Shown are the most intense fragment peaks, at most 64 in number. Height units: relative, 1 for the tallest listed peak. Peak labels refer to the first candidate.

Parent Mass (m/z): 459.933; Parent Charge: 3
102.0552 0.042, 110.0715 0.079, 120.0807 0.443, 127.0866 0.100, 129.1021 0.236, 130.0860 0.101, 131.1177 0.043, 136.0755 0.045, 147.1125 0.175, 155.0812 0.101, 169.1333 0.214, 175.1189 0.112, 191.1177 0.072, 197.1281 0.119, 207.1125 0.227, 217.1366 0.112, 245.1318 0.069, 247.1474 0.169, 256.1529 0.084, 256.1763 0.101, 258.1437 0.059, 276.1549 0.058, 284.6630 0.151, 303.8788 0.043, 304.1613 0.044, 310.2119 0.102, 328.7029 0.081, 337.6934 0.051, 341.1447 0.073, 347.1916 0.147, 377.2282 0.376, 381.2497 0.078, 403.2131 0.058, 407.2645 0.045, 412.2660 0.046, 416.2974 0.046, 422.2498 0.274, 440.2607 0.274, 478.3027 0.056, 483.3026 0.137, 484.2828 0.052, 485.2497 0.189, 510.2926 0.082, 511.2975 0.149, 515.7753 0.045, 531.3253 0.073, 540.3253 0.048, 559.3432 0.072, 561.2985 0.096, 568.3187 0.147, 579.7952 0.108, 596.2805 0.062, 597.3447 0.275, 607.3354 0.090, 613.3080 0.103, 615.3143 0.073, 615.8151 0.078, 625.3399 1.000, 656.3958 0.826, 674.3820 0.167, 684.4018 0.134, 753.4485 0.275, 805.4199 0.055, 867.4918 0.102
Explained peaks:
m/z 102.06: imm(E)
m/z 120.08: b(2)-NH3 2+
m/z 127.09: int(GP-CO)
m/z 129.10: y(1)-H2O
m/z 130.09: y(1)-NH3
m/z 147.11: y(1)
m/z 155.08: int(GP)
m/z 169.13: int(VP-CO)
m/z 197.13: int(VP)
m/z 247.15: b(5)-H2O 2+
m/z 256.15: b(5) 2+
m/z 256.18: b(2)
m/z 258.14: y(2)-H2O
m/z 276.15: y(2)
m/z 284.66: b(6) 2+
m/z 310.21: int(PVL)
m/z 328.70: y(6) 2+
m/z 347.19: y(3)
m/z 377.23: y(7) 2+
m/z 381.25: int(PVLA)
m/z 407.26: int(PPVL)
m/z 412.27: a(4)
m/z 422.25: b(4)-H2O
m/z 440.26: b(4)
m/z 478.30: int(PPVLA)
m/z 483.30: a(5)
m/z 510.29: int(PVLAE)
m/z 511.30: b(5)
m/z 540.33: a(6)
m/z 559.34: y(5)
m/z 568.32: b(6)
m/z 597.34: a(7)
m/z 607.34: b(7)-H2O
m/z 625.34: b(7)
m/z 656.40: y(6)
m/z 753.45: y(7)
m/z 867.49: y(9)
Best match: RVPSAGGPPVLAEK - 99%
Modifications: none | Chemical formula: C61H104N18O18 | Explained intensity: 75% | Cleavages seen: 10 of 13 | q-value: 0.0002 | Taxon: Homo sapiens

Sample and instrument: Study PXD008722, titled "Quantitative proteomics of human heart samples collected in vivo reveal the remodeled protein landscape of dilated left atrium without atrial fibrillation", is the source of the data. Organism of origin: Homo sapiens. Sample conditions: material: right atrium biopsy; clinical group: mitral valve regurgitation; fraction: 8. Proteins were proteolysed with trypsin. Peptides were fragmented with HCD and the spectra were recorded on Q Exactive.